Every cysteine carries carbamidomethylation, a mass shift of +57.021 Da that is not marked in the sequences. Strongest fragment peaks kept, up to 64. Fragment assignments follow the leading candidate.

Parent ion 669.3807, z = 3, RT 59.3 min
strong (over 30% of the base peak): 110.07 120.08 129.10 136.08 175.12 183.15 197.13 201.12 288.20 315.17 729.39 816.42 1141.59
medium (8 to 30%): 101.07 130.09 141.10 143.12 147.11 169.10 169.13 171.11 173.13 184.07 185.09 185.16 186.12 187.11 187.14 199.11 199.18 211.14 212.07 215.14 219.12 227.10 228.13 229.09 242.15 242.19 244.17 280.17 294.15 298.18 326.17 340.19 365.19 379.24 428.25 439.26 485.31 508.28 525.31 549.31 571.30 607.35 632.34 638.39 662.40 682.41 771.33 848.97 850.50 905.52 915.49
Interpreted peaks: {"y1 +R": 175.12, "y2 +I": 288.20, "y5 +TQD": 632.34, "y6 +P": 729.39, "y7 +S": 816.42, "y8 +V": 915.49, "y10 +PE": 1141.59, "y10++": 571.30, "y15++": 848.97, "b2 +VP": 197.13, "b4-H2O": 379.24, "b6-NH3": 607.35, "a2": 169.13, "int PLS-H2O": 280.17, "int PLS": 298.18, "int SVQ": 315.17, "int PEV": 326.17, "int LSVQ": 428.25, "int PLSVQ": 525.31, "int PLSVQL": 638.39, "imm. Q": 101.07}
Interpretation: VPLSVQLKPEVSPTQDIR
Match confidence: 98%
Competing matches: none
Mods: none; Formula: C89H152N24O28; Monoisotopic mass: 2005.1208 Da; Mass error: -0.3 ppm; Bond coverage: 9 of 17; Species: Homo sapiens; Precursor neutral mass: 2005.120 Da

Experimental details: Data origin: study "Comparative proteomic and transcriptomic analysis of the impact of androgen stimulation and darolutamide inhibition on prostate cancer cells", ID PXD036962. The biological source of the sample is Homo sapiens. Digest: trypsin. Spectra were recorded on Q Exactive Plus using HCD fragmentation.